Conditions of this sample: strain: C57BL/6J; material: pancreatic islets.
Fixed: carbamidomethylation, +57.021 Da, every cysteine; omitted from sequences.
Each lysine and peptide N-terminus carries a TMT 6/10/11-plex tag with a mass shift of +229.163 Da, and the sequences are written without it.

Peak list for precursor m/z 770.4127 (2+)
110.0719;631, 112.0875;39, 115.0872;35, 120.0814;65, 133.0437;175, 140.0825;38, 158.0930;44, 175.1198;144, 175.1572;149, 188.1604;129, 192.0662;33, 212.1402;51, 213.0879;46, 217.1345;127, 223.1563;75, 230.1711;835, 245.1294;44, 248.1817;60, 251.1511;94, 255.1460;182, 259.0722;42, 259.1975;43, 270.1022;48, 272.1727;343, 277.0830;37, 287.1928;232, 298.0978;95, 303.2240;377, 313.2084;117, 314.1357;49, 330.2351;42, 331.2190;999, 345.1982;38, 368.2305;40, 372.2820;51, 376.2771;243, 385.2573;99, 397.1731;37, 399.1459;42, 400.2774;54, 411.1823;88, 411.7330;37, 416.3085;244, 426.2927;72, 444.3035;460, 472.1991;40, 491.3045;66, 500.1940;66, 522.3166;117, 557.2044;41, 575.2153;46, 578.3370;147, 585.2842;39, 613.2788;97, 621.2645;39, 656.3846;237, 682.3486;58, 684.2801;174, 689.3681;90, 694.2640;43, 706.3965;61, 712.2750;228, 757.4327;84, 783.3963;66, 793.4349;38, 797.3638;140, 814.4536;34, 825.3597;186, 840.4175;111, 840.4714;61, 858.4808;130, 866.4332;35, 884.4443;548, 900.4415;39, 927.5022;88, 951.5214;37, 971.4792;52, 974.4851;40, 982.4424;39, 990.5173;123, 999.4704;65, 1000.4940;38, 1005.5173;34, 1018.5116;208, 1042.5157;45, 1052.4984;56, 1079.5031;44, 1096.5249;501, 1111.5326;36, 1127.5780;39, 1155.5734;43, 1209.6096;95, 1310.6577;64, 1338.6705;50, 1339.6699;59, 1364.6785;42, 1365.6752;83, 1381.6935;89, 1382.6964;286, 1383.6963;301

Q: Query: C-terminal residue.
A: That is arginine (R).

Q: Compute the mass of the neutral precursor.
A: Evaluating 2 × (m/z − 1.00728) gives 1538.811 Da.

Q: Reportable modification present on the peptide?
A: Yes. What should be reported: deamidation on N4.

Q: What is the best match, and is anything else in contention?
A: TIPN(deam)TTCHLPR
Chance of being right: 0.99

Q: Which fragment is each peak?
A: b1 (331.2190), whole tag (230.1711), immonium H (110.0719), y7 (884.4443), y9 (1096.5249), b2 (444.3035), a1 (303.2240), y2 (272.1727), a2 (416.3085), b4 (656.3846), internal PN(deam)TTCH (712.2750), b7 (1018.5116), y2-NH3 (255.1460), immonium C(cam) (133.0437), y1 (175.1198), b6 (858.4808), a7 (990.5173), y4 (522.3166), y3 (385.2573), internal CH (298.0978), y10 (1209.6096), internal HL (251.1511), internal CHL (411.1823), b5 (757.4327), internal HL-CO (223.1563), b2-H2O (426.2927), internal TTCH (500.1940), y6 (783.3963), y8 (999.4704), b6-H2O (840.4714), y5 (682.3486), internal PN(deam)T (314.1357), internal CH-CO (270.1022), internal PN(deam)TTC (575.2153), internal PN(deam) (213.0879), y1-NH3 (158.0930), y9-NH3 (1079.5031), b8 (1155.5734), internal TCH (399.1459), y3-NH3 (368.2305), y8-NH3 (982.4424), a8 (1127.5780), immonium R-NH3 (112.0875), b7-H2O (1000.4940), y7-H2O (866.4332)

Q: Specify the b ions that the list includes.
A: b1, b2, b4, b5, b6, b7 and b8.

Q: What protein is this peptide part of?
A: Sodium/mannose cotransporter SLC5A10 (Slc5a10, Q5SWY8), residues 236 to 246.

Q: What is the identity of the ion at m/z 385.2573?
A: The peak at m/z 385.2573 is the ion y3, which here means the last 3 residues (LPR), charge 1+.

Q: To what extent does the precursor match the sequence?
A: The computed m/z is 770.4112; the error is therefore +2.0 ppm.